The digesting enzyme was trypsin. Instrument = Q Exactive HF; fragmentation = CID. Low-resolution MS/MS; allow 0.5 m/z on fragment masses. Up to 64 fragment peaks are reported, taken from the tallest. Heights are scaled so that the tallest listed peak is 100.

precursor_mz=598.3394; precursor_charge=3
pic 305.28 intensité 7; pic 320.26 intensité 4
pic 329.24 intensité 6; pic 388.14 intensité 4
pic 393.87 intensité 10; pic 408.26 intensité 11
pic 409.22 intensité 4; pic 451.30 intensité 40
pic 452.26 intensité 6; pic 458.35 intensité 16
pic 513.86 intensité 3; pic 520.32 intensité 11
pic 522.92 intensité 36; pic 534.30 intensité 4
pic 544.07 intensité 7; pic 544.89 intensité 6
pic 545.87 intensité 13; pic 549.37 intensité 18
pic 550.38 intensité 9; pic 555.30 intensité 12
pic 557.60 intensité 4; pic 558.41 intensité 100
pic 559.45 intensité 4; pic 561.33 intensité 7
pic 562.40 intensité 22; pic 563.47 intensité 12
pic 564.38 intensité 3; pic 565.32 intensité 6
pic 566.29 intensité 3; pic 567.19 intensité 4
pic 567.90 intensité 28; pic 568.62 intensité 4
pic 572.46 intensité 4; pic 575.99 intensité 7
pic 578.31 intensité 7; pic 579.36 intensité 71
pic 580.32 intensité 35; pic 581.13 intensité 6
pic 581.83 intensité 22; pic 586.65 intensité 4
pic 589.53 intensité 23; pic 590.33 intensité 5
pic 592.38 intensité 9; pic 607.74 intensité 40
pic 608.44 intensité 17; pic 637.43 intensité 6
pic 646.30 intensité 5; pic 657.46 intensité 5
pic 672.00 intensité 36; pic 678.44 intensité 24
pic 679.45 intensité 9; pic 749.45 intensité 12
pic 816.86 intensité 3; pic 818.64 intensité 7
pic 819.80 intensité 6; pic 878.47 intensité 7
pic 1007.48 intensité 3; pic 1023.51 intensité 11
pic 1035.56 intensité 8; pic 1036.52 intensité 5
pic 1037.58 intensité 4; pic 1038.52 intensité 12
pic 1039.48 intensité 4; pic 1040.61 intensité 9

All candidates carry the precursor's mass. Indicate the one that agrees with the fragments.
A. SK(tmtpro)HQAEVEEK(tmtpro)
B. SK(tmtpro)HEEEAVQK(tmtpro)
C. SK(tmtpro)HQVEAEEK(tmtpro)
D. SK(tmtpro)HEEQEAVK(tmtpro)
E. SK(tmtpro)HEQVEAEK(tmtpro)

B
The b and y ion matches total 9 for A, 17 for B, 9 for C, 13 for D and 11 for E.

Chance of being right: 99%
What each peak is:
b3++ 329.24
b4++ 393.87
y1 451.30
y1 13C 452.26
b5++ 458.35
b2 520.32
b6++ 522.92
b7-H2O++ 549.37
b7++ 558.41
y2-H2O 561.33
y2-NH3 562.40
y2 579.36
y2 13C 580.32
p-H2O+++ 592.38
b8++ 607.74
y8++ 637.43
b3 657.46
b9++ 672.00
y3 678.44
y3 13C 679.45
y4 749.45
y5 878.47
y6 1007.48